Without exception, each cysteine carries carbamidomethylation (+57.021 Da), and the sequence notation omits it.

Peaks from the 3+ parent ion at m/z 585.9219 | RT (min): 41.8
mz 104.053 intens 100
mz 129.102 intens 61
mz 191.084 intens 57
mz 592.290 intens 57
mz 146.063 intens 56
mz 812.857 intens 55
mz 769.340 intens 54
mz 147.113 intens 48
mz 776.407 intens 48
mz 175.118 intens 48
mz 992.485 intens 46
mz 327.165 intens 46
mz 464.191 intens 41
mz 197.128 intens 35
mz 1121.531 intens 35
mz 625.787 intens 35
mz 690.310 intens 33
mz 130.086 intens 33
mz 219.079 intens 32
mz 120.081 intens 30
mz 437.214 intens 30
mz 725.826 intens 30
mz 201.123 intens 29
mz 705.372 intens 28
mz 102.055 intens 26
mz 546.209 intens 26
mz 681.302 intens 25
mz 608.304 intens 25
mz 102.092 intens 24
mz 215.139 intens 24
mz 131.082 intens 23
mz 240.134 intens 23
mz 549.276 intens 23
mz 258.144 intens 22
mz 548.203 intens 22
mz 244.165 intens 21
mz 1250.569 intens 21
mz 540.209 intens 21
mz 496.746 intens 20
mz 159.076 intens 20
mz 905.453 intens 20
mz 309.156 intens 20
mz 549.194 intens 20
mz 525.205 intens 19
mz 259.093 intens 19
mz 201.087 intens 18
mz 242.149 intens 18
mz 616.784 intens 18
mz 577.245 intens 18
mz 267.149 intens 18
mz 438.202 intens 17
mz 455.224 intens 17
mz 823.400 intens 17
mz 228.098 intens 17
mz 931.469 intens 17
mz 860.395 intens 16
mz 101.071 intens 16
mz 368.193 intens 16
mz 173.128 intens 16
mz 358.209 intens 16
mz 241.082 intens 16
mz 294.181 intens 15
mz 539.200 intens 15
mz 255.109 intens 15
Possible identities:
1) MSSAEEESEAIKCER (almost certain)
PTMs: only the fixed ones; Calculated monoisotopic mass: 1754.7451 Da; Precursor mass error: -0.7 ppm; Residues the ladder does not order: C13-E14
Annotation:
mz 104.053 intens 100 = immonium M
mz 129.102 intens 61 = ?
mz 191.084 intens 57 = a2
mz 592.290 intens 57 = y4
mz 146.063 intens 56 = ?
mz 812.857 intens 55 = y14^2
mz 769.340 intens 54 = y13^2
mz 147.113 intens 48 = ?
mz 776.407 intens 48 = y6
mz 175.118 intens 48 = y1
mz 992.485 intens 46 = y8
mz 327.165 intens 46 = ?
mz 464.191 intens 41 = y3
mz 197.128 intens 35 = ?
mz 1121.531 intens 35 = y9
mz 625.787 intens 35 = y10^2
mz 690.310 intens 33 = y11^2
mz 130.086 intens 33 = ?
mz 219.079 intens 32 = b2
mz 120.081 intens 30 = ?
mz 437.214 intens 30 = ?
mz 725.826 intens 30 = y12^2
mz 201.123 intens 29 = ?
mz 705.372 intens 28 = y5
mz 102.055 intens 26 = immonium E
mz 546.209 intens 26 = ?
mz 681.302 intens 25 = y11-H2O^2
mz 608.304 intens 25 = ?
mz 102.092 intens 24 = ?
mz 215.139 intens 24 = ?
mz 131.082 intens 23 = int SA-CO
mz 240.134 intens 23 = ?
mz 549.276 intens 23 = ?
mz 258.144 intens 22 = ?
mz 548.203 intens 22 = ?
mz 244.165 intens 21 = ?
mz 1250.569 intens 21 = y10
mz 540.209 intens 21 = ?
mz 496.746 intens 20 = y8^2
mz 159.076 intens 20 = int SA
mz 905.453 intens 20 = y7
mz 309.156 intens 20 = ?
mz 549.194 intens 20 = ?
mz 525.205 intens 19 = ?
mz 259.093 intens 19 = int EE
mz 201.087 intens 18 = int AE
mz 242.149 intens 18 = ?
mz 616.784 intens 18 = y10-H2O^2
mz 577.245 intens 18 = ?
mz 267.149 intens 18 = ?
mz 438.202 intens 17 = ?
mz 455.224 intens 17 = ?
mz 823.400 intens 17 = ?
mz 228.098 intens 17 = ?
mz 931.469 intens 17 = ?
mz 860.395 intens 16 = ?
mz 101.071 intens 16 = ?
mz 368.193 intens 16 = ?
mz 173.128 intens 16 = ?
mz 358.209 intens 16 = ?
mz 241.082 intens 16 = int EE-H2O
mz 294.181 intens 15 = ?
mz 539.200 intens 15 = ?
mz 255.109 intens 15 = ?

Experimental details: Taxonomy: Homo sapiens. Recorded for this sample: material: ejaculated spermatozoa. The proteins underwent trypsin digestion. Fragmented using HCD.